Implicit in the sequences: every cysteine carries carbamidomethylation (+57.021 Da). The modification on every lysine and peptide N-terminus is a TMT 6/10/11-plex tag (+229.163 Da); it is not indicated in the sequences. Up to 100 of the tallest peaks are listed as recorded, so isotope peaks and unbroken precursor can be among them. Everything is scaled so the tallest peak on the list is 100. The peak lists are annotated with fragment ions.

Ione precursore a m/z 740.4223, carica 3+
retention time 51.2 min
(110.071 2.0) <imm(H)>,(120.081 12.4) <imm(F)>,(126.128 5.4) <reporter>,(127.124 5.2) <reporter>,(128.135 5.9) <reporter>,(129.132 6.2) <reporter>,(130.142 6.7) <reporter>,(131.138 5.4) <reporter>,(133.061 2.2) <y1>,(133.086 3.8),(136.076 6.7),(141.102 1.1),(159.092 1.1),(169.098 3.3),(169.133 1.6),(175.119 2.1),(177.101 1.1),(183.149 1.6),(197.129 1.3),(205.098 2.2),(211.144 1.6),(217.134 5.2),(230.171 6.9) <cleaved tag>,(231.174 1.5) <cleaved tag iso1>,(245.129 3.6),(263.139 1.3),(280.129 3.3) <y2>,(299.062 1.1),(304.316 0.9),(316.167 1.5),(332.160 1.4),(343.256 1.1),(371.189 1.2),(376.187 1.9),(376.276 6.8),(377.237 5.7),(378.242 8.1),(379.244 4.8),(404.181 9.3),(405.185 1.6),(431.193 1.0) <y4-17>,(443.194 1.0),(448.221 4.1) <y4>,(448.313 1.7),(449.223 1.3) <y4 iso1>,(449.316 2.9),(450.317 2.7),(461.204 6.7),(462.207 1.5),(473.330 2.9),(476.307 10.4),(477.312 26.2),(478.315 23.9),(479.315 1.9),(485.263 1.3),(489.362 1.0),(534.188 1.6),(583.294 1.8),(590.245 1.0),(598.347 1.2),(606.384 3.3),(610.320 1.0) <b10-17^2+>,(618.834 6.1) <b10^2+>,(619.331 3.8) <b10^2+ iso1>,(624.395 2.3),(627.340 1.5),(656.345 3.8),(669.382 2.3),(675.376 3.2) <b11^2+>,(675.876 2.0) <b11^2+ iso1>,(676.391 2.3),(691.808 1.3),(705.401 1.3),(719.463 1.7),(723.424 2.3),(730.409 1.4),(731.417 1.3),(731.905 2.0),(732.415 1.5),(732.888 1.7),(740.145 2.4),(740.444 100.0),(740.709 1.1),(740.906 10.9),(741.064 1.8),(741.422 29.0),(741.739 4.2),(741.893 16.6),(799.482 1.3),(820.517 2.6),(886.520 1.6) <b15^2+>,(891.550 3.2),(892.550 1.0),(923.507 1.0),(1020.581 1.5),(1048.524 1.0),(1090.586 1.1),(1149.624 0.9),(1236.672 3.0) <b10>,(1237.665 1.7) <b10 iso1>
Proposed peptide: HIAQLAGNSDLILPVPAFN
Match probability: 75%

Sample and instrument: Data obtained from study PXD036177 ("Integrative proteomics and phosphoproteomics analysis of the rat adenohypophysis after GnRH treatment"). Origin (species): Rattus norvegicus. Recorded for this sample: material: adenohypophysis; multiplexed conditions: negative control and GnRH (gonadorelin) treated. Digestion enzyme: trypsin. How were the spectra acquired? On Q Exactive HF, using HCD.